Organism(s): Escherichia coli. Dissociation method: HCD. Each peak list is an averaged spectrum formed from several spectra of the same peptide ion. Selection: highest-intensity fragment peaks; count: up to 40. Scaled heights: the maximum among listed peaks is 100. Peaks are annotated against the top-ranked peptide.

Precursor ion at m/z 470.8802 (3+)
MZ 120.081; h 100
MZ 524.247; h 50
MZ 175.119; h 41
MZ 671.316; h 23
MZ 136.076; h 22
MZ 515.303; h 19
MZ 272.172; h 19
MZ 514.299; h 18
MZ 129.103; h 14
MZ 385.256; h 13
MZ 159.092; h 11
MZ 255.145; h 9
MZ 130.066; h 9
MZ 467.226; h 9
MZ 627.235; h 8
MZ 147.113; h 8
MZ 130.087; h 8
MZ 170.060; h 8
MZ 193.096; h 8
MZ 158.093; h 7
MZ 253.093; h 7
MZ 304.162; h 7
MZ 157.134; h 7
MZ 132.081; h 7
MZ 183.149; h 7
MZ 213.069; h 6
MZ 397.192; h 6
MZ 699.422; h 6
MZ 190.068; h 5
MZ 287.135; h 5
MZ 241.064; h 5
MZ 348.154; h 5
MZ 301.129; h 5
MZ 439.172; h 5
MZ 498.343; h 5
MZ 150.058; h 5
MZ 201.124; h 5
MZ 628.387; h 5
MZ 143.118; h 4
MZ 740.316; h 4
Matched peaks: 175.119 y1, 304.162 y2, 467.226 y3, 524.247 y4, 671.316 y5, 439.172 b3, 627.235 b5, 740.316 b6, 158.093 y1-17, 287.135 y2-17, 253.093 int(DH), 120.081 imm F, 136.076 imm Y, 159.092 imm W
Peptide candidates:
  WDHMGIFGYER - confident
Intensity explained: 58%
Backbone bonds with an ion: 7 of 10
Protein: Kdo(2)-lipid A phosphoethanolamine 7''-transferase (eptB, P37661)
Location: 260-270
Taxon: Escherichia coli
Residues the ladder does not order: W1-H3, M4-G5